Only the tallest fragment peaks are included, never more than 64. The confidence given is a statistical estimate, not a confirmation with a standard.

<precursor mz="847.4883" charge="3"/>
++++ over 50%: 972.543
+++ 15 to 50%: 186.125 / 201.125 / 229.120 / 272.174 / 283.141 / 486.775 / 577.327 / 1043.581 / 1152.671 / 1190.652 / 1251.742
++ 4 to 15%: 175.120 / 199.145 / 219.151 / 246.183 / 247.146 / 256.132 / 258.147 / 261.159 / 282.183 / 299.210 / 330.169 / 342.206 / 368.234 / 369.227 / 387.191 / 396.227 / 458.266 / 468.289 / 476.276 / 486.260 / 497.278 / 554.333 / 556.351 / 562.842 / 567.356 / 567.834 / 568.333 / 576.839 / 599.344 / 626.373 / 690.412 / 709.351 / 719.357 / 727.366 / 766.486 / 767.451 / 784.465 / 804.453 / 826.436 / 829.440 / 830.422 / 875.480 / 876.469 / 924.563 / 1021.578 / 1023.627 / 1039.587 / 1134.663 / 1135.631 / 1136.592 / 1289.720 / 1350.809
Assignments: y2 246.183 | y4 476.276 | y5 577.327 | y6 690.412 | y7 804.453 | y9 972.543 | y9++ 486.775 | y10 1043.581 | y11 1190.652 | y12 1289.720 | b2 229.120 | b3 330.169 | b4 387.191 | b5 486.260 | b6 599.344 | b7 784.465 | b10 1039.587 | b11 1152.671 | b11++ 576.839 | b12 1251.742 | b12++ 626.373 | b13 1350.809 | y4-H2O 458.266 | b10-H2O 1021.578 | b11-H2O 1134.663 | b11-H2O++ 567.834 | a2 201.125 | internal VV 199.145 | internal VF-CO 219.151 | internal VF 247.146 | internal PGT 256.132 | internal TGV 258.147 | internal PAN 283.141 | internal LK(+57.02) 299.210 | internal PANI 396.227 | internal PANIT 497.278 | internal PGTIVV 567.356
Top candidate: VETGVLK(+57.02)PGTIVVFAPANITTEVK
Reliability: fairly confident
Modifications: carbamidomethylation on K7; Theoretical neutral mass: 2539.4261 Da; Precursor mass error: +6.7 ppm; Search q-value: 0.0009; Observed mass: 2539.443 Da; Order not fixed by the main ion series: V1-E2, P8-T10, P16-A17, T21-E22, V23-K24

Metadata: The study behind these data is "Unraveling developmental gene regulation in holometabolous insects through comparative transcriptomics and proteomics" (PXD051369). This sample is of Bombyx mori origin. The sample: material: whole animal; time: egg, freshly laid (white); stage: egg. The proteins underwent trypsin digestion. The fragmentation method was HCD, and the measurements were made on Orbitrap Exploris 480.